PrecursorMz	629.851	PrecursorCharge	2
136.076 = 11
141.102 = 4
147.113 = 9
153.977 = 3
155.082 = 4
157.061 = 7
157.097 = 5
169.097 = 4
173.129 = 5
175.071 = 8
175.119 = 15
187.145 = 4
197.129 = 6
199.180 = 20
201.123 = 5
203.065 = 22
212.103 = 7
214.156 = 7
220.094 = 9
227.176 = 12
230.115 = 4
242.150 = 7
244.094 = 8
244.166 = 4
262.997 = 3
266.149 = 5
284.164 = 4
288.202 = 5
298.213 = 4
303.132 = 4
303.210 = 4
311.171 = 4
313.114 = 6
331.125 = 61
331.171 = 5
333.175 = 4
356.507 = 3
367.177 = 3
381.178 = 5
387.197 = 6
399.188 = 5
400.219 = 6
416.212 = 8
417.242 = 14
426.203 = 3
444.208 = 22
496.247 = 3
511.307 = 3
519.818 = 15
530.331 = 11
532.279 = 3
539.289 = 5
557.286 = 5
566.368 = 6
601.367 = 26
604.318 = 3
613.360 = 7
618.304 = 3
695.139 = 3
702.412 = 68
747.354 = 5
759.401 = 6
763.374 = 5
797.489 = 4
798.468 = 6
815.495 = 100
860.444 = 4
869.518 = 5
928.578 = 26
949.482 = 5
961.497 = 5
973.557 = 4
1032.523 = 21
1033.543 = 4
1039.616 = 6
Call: SDQILTAINGVK
Probability correct: 99%
Modifications: none | Molecular formula: C54H95N15O19 | Observed mass: 1257.687 Da
Marked peaks:
147.11 → y1
417.24 → y4
530.33 → y5
601.37 → y6
702.41 → y7
815.50 → y8
928.58 → y9
203.07 → b2
331.13 → b3
444.21 → b4
557.29 → b5
400.22 → y4-NH3
797.49 → y8-H2O
798.47 → y8-NH3
1039.62 → y10-NH3
519.82 → y10-H2O++
313.11 → b3-H2O
426.20 → b4-H2O
539.29 → b5-H2O
175.07 → a2
303.13 → a3
416.21 → a4
157.10 → internal GV
214.16 → internal QI-CO
242.15 → internal QI
244.09 → internal DQ
Probable co-eluting peptide: ILATIEDLDQK [z=2] - b2 227.18, b3 298.21, y5 618.30, y6 747.35, y9 1032.52

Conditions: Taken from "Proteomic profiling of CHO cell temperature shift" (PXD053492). The sample comes from Cricetulus griseus. Conditions of this sample: strain: CHO-K1 (monoclonal antibody producing); material: cells; medium: SFM-II; treatment: 37 °C (no shift). Protein digestion was performed with trypsin. MS/MS on Orbitrap Eclipse, fragmentation by HCD.